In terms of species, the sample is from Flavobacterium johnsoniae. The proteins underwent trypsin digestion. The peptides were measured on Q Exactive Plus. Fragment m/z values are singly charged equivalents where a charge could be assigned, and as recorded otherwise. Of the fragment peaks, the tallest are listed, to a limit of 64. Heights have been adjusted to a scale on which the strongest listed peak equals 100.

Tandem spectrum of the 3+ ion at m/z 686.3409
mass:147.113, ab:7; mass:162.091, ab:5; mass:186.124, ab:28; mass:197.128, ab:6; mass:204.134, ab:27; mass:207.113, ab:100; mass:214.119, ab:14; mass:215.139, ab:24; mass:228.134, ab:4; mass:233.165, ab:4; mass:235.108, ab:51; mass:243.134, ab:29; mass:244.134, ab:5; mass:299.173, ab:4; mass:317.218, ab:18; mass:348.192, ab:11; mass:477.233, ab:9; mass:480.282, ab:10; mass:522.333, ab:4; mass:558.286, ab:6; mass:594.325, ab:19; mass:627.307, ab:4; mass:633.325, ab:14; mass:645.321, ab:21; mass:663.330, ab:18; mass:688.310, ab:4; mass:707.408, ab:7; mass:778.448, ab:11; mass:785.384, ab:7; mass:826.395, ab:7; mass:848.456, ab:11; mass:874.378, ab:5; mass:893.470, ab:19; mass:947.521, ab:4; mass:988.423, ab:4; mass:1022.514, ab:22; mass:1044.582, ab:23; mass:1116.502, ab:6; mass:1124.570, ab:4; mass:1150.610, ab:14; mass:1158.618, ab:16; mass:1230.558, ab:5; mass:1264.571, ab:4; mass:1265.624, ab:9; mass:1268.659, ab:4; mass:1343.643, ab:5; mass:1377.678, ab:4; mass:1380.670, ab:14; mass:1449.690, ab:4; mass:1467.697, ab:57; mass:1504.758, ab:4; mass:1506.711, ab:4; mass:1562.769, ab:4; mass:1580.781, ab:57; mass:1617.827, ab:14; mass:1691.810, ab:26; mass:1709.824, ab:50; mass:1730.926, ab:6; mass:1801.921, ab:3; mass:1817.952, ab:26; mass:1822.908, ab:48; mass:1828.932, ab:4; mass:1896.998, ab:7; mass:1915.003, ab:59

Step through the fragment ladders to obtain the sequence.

From precursor m/z 686.3409 and charge 3+, the neutral mass comes to 2056.001 Da.

y ions, from the C-terminus, starting at water plus a proton (19.018):
y1 147.113: +128.095 = K
y2 204.134: +57.021 = G
y3 317.218: +113.084 = L/I
y4 480.282: +163.064 = Y
y5 594.325: +114.043 = N
y6 707.408: +113.083 = L/I
y7 778.448: +71.040 = A
y8 893.470: +115.022 = D
y9 1022.514: +129.044 = E
y10 1150.610: +128.096 = K
y12 1380.670: +230.060 = a gap consistent with D + D
y13 1467.697: +87.027 = S
y14 1580.781: +113.084 = L/I
y15 1709.824: +129.043 = E
y16 1822.908: +113.084 = L/I
The whole peptide (MH+) lies 234.10 above the last y ion, matching a gap (could be A + Y, or F + S, or H + P, in either order)

The b ions, taken from the N-terminus, build up from a proton (1.007):
b2 235.108: +234.101 = a gap (could be A + Y, or F + S, or H + P, in either order)
b3 348.192: +113.084 = L/I
b4 477.233: +129.041 = E

The steps fix {234.101}LELS{230.060}KEDALNYLGK, where a mass stands for residues that they leave open. L = Leu or Ile.

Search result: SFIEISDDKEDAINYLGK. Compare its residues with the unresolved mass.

234.101 = SF (calculated 234.100)
230.060 = DD (calculated 230.054)
Calculated mass 2056.000 Da; observed 2056.001 Da.

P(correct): 0.99
Labelled peaks: 207.113 a2, 1580.781 y14, 1467.697 y13, 235.108 b2, 1709.824 y15, 1822.908 y16, 243.134 int. IE, 186.124 y2-H2O, 204.134 y2, 1691.810 y15-H2O, 215.139 int. IE-CO, 1022.514 y9, 893.470 y8, 594.325 y5, 317.218 y3, 633.325 y11++, 1380.670 y12, 1150.610 y10, 348.192 b3, 778.448 y7, 480.282 y4, 477.233 b4, 147.113 y1, 707.408 y6, 1562.769 y14-H2O, 228.134 int. IN, 1449.690 y13-H2O, 299.173 int. AIN